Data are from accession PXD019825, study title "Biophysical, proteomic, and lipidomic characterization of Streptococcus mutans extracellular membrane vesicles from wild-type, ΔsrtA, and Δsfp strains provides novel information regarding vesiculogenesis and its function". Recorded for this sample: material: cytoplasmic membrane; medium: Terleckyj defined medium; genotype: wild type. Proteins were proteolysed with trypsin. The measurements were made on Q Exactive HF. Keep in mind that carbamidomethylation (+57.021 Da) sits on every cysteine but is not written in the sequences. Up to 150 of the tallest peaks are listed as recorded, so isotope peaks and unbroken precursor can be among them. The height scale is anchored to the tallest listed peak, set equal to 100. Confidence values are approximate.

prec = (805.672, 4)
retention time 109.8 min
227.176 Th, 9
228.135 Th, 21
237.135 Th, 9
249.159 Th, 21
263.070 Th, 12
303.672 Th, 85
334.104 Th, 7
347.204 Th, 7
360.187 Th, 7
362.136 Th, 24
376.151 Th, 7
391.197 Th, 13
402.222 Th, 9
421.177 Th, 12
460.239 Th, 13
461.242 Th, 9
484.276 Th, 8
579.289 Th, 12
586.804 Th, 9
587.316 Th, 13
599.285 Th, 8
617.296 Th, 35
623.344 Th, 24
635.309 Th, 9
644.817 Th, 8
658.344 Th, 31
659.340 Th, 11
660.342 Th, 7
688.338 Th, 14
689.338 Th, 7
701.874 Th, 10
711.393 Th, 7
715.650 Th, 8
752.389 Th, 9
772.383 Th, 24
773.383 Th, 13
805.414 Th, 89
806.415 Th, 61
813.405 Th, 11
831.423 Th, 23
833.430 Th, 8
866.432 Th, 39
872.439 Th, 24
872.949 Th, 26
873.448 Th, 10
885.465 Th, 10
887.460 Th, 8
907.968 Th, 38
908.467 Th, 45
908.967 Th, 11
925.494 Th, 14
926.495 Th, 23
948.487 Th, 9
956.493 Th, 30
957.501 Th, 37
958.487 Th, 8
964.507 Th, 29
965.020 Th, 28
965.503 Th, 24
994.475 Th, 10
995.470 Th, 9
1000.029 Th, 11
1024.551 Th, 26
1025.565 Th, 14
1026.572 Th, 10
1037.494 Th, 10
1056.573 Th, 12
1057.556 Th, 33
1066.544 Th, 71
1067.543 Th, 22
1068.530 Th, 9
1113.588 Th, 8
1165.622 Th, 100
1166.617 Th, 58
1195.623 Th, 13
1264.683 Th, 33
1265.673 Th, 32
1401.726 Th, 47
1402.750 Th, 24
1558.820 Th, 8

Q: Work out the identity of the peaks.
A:
y(3) +ATR 347.20
y(5) +YL 623.34
y(6) +E 752.39
y(7) +N 866.43
y(9) +TV 1066.54
y(10) +V 1165.62
y(11) +V 1264.68
y(12) +H 1401.73
y(16) 2+ 872.44
y(17) 2+ +A 907.97
y(18) 2+ +L 964.51
y(19) 2+ +A 1000.03
y(21) 2+ +LN 1113.59
b(6) 635.31
b(8) +PV 831.42
b(9) +Y 994.48
b(6)-H2O 617.30
b(8)-H2O 813.41
internal LN 228.14
internal VH 237.14
internal PVY 360.19
internal YLN 391.20
internal PVYLN 587.32
y(17) 2+ 13C 908.47
y(17) 2+ 13C2 908.97
b(9) 13C 995.47
y(9) 13C 1067.54
y(10) 13C 1166.62

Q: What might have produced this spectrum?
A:
- TLTATM[Oxidation]PVYLNALAGEGVHVVTVNEYLATR | 0.99